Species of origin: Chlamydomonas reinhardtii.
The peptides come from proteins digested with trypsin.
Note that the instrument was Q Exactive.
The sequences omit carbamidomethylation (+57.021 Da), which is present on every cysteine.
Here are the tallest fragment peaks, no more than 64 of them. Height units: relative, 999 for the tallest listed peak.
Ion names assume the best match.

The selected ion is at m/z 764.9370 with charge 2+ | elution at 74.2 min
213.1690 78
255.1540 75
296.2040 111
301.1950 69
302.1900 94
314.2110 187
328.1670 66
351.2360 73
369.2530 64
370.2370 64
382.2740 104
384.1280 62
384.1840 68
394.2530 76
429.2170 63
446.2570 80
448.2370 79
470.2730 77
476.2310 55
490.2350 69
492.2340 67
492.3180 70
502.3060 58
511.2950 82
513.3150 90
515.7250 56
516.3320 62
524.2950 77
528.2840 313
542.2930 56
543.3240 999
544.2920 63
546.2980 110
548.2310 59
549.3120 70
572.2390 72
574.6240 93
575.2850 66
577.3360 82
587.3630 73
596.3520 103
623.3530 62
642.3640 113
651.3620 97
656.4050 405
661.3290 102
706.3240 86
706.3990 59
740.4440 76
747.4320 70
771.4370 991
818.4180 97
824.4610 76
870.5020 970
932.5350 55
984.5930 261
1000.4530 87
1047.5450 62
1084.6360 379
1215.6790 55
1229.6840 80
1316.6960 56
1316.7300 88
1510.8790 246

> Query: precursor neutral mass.
Multiplying (m/z − 1.00728) by 2 gives a neutral mass of 1527.859 Da.

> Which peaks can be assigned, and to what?
543.3240: y(5), 656.4050: y(6), 771.4370: y(7), 870.5020: y(8), 1084.6360: y(10), 1215.6790: y(11), 1316.7300: y(12), 314.2110: b(3), 546.2980: b(5), 706.3990: y(13)-H2O++, 528.2840: b(5)-H2O, 740.4440: b(7)-H2O

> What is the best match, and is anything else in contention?
VLTMTLVDLPGLTR
Probability correct: 90%

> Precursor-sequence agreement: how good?
The m/z should be 764.9420 in theory, so the error is -6.5 ppm.

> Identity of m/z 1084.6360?
That's y(10) at m/z 1084.6360, in other words the last 10 residues (TLVDLPGLTR), charge 1+.

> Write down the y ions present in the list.
y5, y6, y7, y8, y10, y11 and y12.